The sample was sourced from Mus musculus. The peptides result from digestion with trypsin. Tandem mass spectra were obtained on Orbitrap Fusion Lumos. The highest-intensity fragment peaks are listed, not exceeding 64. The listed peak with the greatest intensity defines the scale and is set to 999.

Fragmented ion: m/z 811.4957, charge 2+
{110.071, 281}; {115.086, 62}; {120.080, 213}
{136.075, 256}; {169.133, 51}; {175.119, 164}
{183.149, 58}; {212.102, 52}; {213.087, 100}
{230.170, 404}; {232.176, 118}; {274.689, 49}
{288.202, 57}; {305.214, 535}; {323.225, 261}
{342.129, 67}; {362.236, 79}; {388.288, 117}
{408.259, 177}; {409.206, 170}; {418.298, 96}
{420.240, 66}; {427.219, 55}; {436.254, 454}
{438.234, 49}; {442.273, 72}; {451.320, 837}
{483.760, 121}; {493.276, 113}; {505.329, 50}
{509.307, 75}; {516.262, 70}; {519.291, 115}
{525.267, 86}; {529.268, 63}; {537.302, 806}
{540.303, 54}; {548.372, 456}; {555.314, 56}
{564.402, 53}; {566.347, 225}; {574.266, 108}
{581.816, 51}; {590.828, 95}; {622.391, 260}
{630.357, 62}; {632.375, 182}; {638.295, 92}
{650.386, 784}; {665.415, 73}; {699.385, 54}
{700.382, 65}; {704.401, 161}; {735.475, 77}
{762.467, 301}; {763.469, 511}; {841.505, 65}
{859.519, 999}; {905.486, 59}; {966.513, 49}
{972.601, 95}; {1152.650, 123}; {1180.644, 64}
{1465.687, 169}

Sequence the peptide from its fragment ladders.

The precursor, m/z 811.4957 with charge state 2+, has neutral mass 1620.977 Da.

y fragments, read from the C-terminus, starting with one water and one proton (19.018):
y1 451.320: +432.302 = K(+304.21)
y2 566.347: +115.027 = D
y3 665.415: +99.068 = V
y4 762.467: +97.052 = P
y5 859.519: +97.052 = P
y6 972.601: +113.082 = L/I
Delta mass, final y ion to intact peptide (MH+): 649.38 = residues not identified by this step

Starting from a proton (1.007), the b series reads from the N-terminus:
b1 436.254: +435.247 = M with the terminal +304.21
b2 537.302: +101.048 = T
b3 650.386: +113.084 = L/I
b4 763.469: +113.083 = L/I

Sequence matched: (+304.21)-MTILPPVDK(+304.21) (theoretical mass 1620.977 Da). Telling L from I takes more than these masses.

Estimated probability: 99%
Peak labels:
* 305.214 = whole tag
* 408.259 = a1
* 409.206 = internal PPVD
* 436.254 = b1
* 451.320 = y1
* 509.307 = a2
* 519.291 = b2-H2O
* 537.302 = b2
* 566.347 = y2
* 622.391 = a3
* 632.375 = b3-H2O
* 650.386 = b3
* 665.415 = y3
* 735.475 = a4
* 762.467 = y4
* 763.469 = b4
* 841.505 = y5-H2O
* 859.519 = y5
* 972.601 = y6